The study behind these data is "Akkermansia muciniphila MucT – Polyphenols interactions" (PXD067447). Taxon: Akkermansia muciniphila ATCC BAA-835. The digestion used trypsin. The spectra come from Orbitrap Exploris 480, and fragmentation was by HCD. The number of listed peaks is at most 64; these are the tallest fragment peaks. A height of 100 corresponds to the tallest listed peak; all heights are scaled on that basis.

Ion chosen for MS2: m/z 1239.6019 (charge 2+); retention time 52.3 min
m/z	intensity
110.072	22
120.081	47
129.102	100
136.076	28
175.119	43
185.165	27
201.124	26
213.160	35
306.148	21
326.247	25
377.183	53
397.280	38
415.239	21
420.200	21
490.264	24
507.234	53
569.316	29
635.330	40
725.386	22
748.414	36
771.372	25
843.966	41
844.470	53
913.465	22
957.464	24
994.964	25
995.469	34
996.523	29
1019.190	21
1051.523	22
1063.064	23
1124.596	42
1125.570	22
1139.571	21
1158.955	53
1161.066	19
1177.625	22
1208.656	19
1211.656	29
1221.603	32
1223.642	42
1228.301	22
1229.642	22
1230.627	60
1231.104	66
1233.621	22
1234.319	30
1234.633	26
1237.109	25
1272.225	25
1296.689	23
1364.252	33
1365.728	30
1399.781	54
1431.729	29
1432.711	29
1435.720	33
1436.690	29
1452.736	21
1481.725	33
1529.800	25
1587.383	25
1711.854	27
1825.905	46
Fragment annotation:
175.12  y1
420.20  y3
507.23  y4
635.33  y5
748.41  y6
996.52  y8
1124.60  y9
1223.64  y10
1481.73  y12
1711.85  y14
1825.91  y15
994.96  y16++
1051.52  y17++
306.15  b3
377.18  b4
490.26  b5
1231.10  p-NH3++
120.08  imm(F)
136.08  imm(Y)
995.47  y16++ isotope
ID: ASFALYNTEEEVQTFLKSMNR
Certainty: 99%
Calculated mass: 2477.1897 Da
Precursor mass error: -0.2 ppm
Bond coverage: 14 of 20
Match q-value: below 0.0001
Order taken from the database: A1-F3, T8-E9, T14-F15, M19-N20